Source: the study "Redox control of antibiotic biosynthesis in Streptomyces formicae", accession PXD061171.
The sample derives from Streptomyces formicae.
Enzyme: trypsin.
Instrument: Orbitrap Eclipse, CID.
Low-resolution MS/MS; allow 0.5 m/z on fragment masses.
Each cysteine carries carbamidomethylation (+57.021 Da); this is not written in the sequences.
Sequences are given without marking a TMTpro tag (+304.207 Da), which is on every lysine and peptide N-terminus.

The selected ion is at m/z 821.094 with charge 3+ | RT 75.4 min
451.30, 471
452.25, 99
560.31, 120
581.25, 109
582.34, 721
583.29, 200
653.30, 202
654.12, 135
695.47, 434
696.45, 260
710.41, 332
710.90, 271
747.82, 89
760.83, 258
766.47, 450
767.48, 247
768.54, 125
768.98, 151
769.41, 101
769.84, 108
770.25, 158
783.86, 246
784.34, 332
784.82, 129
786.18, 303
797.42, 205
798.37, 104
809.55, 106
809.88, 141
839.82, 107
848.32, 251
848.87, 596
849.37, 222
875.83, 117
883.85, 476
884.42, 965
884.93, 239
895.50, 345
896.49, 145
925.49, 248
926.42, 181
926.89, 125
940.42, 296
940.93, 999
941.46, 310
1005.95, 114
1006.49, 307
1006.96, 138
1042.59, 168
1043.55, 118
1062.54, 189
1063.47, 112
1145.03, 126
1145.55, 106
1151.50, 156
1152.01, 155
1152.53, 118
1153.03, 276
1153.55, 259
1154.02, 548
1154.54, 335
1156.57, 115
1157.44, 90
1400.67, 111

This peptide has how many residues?
A total of 16 residues.

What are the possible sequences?
* LYSEQHGGENFEALMK, 99%

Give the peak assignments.
y1 451.30, y2 582.34, y3 695.47, y4 766.47, y5 895.50, y6 1042.59, y7 1156.57, y11(2+) 768.98, y14(2+) 941.46, b2 581.25, b4 797.42, b5 925.49, b6 1062.54, b7(2+) 560.31, b9(2+) 653.30, b10(2+) 710.41, b11(2+) 784.34, b12(2+) 848.87, b13(2+) 884.42, b14(2+) 940.42, b15(2+) 1005.95, y1 M+1 452.25, y2 M+1 583.29, y4 M+1 767.48, b4 M+1 798.37, y5 M+1 896.49, b5 M+1 926.42, y6 M+1 1043.55, b6 M+1 1063.47, y7 M+1 1157.44

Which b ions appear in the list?
b2, b4, b5, b6, b7, b9, b10, b11, b12, b13, b14 and b15.

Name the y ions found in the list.
y1, y2, y3, y4, y5, y6, y7, y11 and y14.